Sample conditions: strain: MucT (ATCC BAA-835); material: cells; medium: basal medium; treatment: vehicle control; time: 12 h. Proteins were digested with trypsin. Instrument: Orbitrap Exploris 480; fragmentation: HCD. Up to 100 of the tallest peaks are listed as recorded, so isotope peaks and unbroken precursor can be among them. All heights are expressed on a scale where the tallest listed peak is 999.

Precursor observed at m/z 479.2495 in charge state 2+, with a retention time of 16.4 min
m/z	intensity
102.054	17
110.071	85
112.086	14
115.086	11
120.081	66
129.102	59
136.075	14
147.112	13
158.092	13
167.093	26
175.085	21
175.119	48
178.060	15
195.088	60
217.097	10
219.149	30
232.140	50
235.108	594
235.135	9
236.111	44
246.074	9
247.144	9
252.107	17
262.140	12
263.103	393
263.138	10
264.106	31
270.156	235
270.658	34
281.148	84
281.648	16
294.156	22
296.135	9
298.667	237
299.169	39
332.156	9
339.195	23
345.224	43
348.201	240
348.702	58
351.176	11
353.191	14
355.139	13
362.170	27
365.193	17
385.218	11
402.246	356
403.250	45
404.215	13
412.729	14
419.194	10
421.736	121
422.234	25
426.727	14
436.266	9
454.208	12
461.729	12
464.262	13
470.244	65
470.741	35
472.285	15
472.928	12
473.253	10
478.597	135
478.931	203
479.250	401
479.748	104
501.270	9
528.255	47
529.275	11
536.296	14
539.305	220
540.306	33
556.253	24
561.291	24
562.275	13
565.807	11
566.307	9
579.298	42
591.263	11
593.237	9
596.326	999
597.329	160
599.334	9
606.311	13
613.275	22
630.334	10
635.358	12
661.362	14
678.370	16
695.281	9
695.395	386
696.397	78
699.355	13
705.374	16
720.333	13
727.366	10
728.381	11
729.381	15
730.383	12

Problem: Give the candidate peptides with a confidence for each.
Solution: DFVGHGIGR, probability 99%

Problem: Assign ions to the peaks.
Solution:
- H immonium, 110.071
- R-NH3 immonium, 112.086
- F immonium, 120.081
- y1-NH3, 158.092
- internal-GH-CO, 167.093
- y1, 175.119
- internal-GH, 195.088
- internal-FV-CO, 219.149
- y2, 232.140
- a2, 235.108
- a2 iso1, 236.111
- internal-FV, 247.144
- internal-GHG, 252.107
- b2, 263.103
- b2 iso1, 264.106
- y5(2+), 270.156
- y5(2+) iso1, 270.658
- internal-VGH, 294.156
- y6(2+), 298.667
- y6(2+) iso1, 299.169
- y3, 345.224
- y7(2+), 348.201
- y7(2+) iso1, 348.702
- internal-VGHG, 351.176
- b3, 362.170
- internal-GHGI, 365.193
- y4-NH3, 385.218
- y4, 402.246
- y4 iso1, 403.250
- b4, 419.194
- y8(2+), 421.736
- y8(2+) iso1, 422.234
- prec-H2O(2+), 470.244
- prec-H2O(2+) iso1, 470.741
- prec(2+), 479.250
- prec(2+) iso1, 479.748
- a5, 528.255
- y5, 539.305
- y5 iso1, 540.306
- b5, 556.253
- y6-NH3, 579.298
- y6, 596.326
- y6 iso1, 597.329
- b6, 613.275
- y7-NH3, 678.370
- y7, 695.395
- y7 iso1, 696.397

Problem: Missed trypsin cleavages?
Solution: No.

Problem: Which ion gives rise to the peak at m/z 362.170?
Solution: That's b3 at m/z 362.170, in other words the first 3 residues (DFV), charge 1+.